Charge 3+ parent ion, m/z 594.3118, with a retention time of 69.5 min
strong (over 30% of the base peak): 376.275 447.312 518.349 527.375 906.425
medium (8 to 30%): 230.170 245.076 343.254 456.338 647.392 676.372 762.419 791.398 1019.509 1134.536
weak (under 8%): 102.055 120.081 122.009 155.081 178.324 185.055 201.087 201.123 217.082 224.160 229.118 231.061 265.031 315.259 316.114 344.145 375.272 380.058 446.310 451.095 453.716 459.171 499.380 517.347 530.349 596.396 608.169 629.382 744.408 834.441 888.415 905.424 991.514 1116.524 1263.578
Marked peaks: b6 at 906.43, y2 at 447.31, y3 at 518.35, y1 at 376.28, b3 at 527.38, b8 at 1134.54, y5 at 762.42, b5 at 791.40, b2 at 456.34, y4 at 647.39, b4 at 676.37, internal DE at 245.08, whole tag at 230.17, b1 at 343.25, b7 at 1019.51, internal C(mmts)DD at 380.06, internal DL at 229.12, y4-H2O at 629.38, Imm-E at 102.06, internal DE-CO at 217.08, a1 at 315.26, internal DD at 231.06, internal DL-CO at 201.12, internal DDL at 344.15, internal C(mmts)D at 265.03, a7 at 991.51, y5-H2O at 744.41, internal DEA at 316.11, internal AC(mmts)DD at 451.10, b9 at 1263.58, b6-H2O at 888.42, internal DDLD at 459.17, b8-H2O at 1116.52, y2^2 at 224.16, internal EA at 201.09, a3 at 499.38
Proposed sequence: (tmt)-ILAC(mmts)DDLDEAAK(tmt)
Confidence: confident
Formula: C70[13C]8H131N15[15N]2O25S2; Mass error: -0.9 ppm; Intensity explained: 94%; Backbone bonds with an ion: 11 of 11; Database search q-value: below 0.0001; Species: Mus musculus; Residues whose order the peaks leave open: none

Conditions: Organism(s): Mus musculus. Proteolysis: trypsin. The instrument used was Orbitrap Fusion Lumos.